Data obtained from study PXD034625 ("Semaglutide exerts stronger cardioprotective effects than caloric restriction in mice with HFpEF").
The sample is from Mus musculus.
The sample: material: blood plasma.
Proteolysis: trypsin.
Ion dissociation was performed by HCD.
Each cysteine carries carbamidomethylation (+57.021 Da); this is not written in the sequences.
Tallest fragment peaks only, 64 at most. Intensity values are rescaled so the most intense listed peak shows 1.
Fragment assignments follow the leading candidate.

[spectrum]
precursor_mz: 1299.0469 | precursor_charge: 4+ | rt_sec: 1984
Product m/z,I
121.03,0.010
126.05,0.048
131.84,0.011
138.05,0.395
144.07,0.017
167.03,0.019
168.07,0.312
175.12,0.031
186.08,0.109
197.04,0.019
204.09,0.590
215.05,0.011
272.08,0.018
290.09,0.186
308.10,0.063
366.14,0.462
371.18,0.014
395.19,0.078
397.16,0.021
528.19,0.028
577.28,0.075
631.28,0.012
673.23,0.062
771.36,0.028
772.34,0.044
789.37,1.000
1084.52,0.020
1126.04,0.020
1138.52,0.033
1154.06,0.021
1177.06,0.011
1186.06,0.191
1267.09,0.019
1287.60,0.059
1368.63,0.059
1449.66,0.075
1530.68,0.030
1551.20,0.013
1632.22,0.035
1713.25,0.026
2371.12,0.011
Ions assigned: nothing assigned
Ranked matches: no peptide assigned